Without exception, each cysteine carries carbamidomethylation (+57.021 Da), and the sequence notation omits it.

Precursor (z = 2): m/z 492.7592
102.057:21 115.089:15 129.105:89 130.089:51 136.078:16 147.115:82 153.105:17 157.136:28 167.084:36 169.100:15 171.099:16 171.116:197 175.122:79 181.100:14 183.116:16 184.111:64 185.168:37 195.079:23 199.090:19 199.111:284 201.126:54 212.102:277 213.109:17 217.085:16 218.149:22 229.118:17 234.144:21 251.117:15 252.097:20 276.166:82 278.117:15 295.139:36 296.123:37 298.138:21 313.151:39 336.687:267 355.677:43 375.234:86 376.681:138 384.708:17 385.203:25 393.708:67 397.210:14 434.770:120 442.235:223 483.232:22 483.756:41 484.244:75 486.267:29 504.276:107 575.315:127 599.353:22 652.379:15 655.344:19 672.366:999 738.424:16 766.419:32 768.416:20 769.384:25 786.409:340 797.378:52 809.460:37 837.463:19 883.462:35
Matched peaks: 276.166 y2 | 375.234 y3 | 504.276 y4 | 575.315 y5 | 672.366 y6 | 336.687 y6^2+ | 786.409 y7 | 393.708 y7^2+ | 883.462 y8 | 442.235 y8^2+ | 313.151 b3 | 486.267 y4-H2O | 655.344 y6-NH3 | 769.384 y7-NH3 | 295.139 b3-H2O | 296.123 b3-NH3 | 483.756 p-H2O^2+ | 484.244 p-NH3^2+ | 212.102 int. PN | 229.118 int. EV | 298.138 int. PAE | 397.210 int. PAEV
Candidate: TPNPAEVTR
Posterior probability: 99%
Elemental formula: C41H69N13O15; Bonds covered: 7 of 8; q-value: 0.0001; Species: Marchantia polymorpha; Stretches of unproven order: T8-R9

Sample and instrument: The origin of the sample is Marchantia polymorpha. Sample conditions: run type: fraction series; material: thallus with rhizoids; pooled conditions: Tak-1, Tak-2, Mpfer-1, Mpmri-1; extract: strong cation exchange fractionation; fraction: SCX fraction 5. Digestion of the proteins employed trypsin. Instrument used: Q Exactive Plus. Fragmentation used: HCD.